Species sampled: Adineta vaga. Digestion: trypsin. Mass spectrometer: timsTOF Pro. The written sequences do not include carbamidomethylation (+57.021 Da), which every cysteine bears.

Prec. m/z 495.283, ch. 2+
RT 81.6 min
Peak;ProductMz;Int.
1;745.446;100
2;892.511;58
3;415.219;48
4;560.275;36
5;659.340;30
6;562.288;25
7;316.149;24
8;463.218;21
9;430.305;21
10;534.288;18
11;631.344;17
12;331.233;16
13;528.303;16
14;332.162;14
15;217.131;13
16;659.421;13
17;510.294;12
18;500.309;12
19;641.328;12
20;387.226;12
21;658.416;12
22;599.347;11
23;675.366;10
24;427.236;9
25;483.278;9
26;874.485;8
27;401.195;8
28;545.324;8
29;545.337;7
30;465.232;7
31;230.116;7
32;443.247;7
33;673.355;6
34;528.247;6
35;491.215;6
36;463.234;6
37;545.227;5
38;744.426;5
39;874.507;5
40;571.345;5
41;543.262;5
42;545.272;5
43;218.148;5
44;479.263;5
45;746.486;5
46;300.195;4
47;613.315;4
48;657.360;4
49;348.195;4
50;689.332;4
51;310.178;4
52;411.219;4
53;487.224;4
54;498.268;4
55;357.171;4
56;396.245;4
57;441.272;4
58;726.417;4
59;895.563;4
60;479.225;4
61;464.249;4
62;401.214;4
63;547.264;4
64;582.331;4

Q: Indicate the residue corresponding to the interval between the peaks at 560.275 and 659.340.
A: With a residue mass of 99.068, valine (V) matches the gap of 99.065.

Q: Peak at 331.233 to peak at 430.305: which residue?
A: Difference 99.072, in line with valine (V) (residue mass 99.068).

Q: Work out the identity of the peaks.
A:
ion	m/z
y2	218.148
y3	331.233
y4	430.305
y5	545.324
y6	658.416
y7	745.446
y8	892.511
b3	332.162
b5	560.275
b6	659.340
y5-NH3	528.303
y8-H2O	874.507
b4-H2O	427.236
b6-H2O	641.328
a2	217.131
a6	631.344
internal SLD	316.149
internal FSL	348.195
internal SLDV	415.219
internal LDVL	441.272
internal FSLD	463.218

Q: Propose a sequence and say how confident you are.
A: PFSLDVLAK
ID confidence: very likely, 90%

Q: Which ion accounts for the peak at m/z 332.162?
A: What appears at m/z 332.162 is b3, namely the first 3 residues (PFS), charge 1+.